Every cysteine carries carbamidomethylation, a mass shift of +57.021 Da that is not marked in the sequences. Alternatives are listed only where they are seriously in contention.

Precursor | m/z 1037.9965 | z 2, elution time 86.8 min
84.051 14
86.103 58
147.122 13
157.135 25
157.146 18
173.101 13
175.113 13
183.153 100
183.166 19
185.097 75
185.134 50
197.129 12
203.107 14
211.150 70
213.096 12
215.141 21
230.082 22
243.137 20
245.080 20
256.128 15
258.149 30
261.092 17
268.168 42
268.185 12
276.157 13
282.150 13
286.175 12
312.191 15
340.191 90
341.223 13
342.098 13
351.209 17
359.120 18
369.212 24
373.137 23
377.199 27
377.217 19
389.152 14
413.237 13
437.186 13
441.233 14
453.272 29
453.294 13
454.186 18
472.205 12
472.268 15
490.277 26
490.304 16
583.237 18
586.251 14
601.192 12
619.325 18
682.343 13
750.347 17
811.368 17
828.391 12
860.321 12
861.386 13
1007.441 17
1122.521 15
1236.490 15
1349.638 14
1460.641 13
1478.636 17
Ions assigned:
  185.134 b2+
  268.168 b3-H2O+
  258.149 y2-H2O+
  453.272 PIEL internal
  377.199 y3+
  490.277 y4+
  157.135 a2+
  369.212 b4-H2O+
  373.137 DEQ internal
  359.120 NDE internal
  619.325 y5+
  750.347 y6+
  1007.441 y8+
  1478.636 y12+
  1122.521 y9+
  472.268 y4-H2O+
  312.191 TPI internal
  1236.490 y10+
  389.152 EQM internal
  1349.638 y11+
  441.233 TPIE internal
  276.157 y2+
  682.343 PIELND internal
  1460.641 y12-H2O+
  861.386 y7-NH3+
  413.237 TTPI internal
  472.205 ELND internal
  286.175 b3+
Rank 1: IATTPIELNDEQMELTEK - very high, 99%
Formula: C88H147N21O34S
Mass error: -17.1 ppm
Intensity explained: 39%
Bonds covered: 12 of 17
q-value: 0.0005
Species: Helicobacter pylori
Observed mass: 2073.978 Da
Order not fixed by the main ion series: I1-A2, T4-I6, E11-Q12, E17-K18

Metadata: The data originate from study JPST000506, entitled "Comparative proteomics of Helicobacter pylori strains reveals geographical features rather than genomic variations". Recorded for this sample: organism: Helicobacter pylori. The proteins underwent trypsin digestion.